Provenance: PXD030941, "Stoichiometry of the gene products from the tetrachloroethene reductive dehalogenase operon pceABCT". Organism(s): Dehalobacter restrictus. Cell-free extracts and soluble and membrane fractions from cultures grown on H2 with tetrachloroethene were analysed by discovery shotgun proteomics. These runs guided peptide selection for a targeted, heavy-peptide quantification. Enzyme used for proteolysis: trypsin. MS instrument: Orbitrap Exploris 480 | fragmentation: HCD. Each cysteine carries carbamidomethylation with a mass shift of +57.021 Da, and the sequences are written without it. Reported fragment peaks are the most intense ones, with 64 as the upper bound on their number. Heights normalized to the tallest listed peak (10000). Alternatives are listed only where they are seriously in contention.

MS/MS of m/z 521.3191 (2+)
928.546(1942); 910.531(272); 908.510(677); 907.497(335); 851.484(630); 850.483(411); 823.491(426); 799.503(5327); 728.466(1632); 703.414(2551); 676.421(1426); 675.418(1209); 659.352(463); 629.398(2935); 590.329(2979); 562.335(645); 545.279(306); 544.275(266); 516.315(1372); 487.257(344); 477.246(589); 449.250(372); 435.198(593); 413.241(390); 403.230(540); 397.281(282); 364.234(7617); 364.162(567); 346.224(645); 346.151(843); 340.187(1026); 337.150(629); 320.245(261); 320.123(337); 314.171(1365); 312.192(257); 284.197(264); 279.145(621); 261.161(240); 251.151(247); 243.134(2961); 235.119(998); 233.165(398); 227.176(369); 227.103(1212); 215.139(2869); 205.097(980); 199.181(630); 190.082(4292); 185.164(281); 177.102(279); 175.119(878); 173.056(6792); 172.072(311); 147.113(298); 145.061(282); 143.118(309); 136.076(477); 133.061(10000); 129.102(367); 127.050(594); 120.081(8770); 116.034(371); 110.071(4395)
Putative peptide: IEAVILVER, 0.99
Bond coverage: 7 of 8 | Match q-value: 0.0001 | Protein: GTPase Era (era, A0A857DER0) | Location: 232-240 | Species: Dehalobacter restrictus | Precursor neutral mass: 1040.624 Da | Residues the ladder does not order: V7-E8
Fragment annotation: 799.503 y7 | 243.134 b2 | 629.398 y5 | 215.139 a2 | 928.546 y8 | 728.466 y6 | 516.315 y4 | 314.171 b3 | 175.119 y1 | 403.230 y3 | 413.241 b4 | 397.281 internal AVIL | 910.531 y8-H2O | 284.197 internal AVI
Apparently also in the isolation window: IIHPEIFGN [z=2] - 133.061 y1 | 190.082 y2 | 227.176 b2 | 337.150 y3 | 364.234 b3 | 590.329 b5 | 703.414 b6 | 850.483 b7